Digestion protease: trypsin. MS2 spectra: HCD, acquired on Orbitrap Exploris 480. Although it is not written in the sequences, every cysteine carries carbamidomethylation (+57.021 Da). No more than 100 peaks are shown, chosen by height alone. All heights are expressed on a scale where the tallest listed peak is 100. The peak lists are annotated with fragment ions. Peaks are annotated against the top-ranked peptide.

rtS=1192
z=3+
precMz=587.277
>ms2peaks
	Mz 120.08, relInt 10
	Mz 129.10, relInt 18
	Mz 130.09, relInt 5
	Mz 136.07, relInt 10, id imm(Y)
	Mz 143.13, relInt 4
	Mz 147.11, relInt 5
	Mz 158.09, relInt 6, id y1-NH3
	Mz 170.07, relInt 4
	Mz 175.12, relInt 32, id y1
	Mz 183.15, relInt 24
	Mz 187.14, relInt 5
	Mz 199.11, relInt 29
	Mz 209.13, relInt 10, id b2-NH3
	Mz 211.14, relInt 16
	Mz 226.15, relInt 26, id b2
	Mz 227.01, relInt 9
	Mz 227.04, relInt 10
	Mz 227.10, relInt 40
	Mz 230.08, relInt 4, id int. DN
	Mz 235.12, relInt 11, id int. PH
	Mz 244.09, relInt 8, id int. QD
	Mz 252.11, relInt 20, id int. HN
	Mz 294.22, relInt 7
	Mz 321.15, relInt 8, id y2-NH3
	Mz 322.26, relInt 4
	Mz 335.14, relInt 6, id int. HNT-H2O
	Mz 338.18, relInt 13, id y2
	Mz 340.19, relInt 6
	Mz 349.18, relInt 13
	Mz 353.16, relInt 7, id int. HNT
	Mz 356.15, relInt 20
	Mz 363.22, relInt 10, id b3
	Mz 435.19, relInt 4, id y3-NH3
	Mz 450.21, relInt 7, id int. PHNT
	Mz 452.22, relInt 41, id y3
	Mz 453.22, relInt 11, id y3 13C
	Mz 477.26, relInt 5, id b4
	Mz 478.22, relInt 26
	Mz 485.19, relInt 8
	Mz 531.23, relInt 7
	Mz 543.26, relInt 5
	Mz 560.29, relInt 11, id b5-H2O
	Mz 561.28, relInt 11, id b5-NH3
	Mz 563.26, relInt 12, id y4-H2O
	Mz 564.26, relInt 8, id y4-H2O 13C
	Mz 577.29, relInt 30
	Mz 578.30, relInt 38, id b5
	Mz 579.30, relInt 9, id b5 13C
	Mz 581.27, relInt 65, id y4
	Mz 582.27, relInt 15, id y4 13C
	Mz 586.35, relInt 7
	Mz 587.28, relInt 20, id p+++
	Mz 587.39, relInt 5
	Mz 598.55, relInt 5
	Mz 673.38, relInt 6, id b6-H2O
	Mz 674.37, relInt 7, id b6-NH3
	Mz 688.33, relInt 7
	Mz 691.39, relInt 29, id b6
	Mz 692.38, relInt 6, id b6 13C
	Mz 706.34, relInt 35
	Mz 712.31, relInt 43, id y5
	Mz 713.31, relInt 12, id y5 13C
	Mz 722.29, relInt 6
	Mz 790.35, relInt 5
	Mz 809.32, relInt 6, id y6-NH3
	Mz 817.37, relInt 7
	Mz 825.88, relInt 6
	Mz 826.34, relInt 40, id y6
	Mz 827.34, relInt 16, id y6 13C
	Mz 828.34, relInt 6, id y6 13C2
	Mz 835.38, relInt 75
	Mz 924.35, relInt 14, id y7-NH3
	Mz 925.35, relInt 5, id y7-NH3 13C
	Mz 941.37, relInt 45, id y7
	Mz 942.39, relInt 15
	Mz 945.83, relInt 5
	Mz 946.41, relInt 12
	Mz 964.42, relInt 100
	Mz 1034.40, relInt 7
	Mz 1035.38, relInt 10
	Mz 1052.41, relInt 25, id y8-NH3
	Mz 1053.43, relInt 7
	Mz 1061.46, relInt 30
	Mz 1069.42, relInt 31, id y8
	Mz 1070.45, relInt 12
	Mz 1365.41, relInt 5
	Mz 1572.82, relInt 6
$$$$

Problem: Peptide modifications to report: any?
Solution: No reportable modification.

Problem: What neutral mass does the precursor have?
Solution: Multiplying (m/z − 1.00728) by 3 gives a neutral mass of 1758.809 Da.

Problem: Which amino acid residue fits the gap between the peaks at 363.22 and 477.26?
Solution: That is a gap of 114.04, so it matches asparagine (N) (residue mass 114.04).

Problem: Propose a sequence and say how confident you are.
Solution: KPHNTIQDNMENYR
Certainty: confident, 99%
Probable second peptide in the scan: LPEEEVESSR (2+, m/z 587.78): b2 211.14, b3 340.19, y3 349.18, y4 478.22, y5 577.29, y6 706.34, y7 835.38, y8 964.42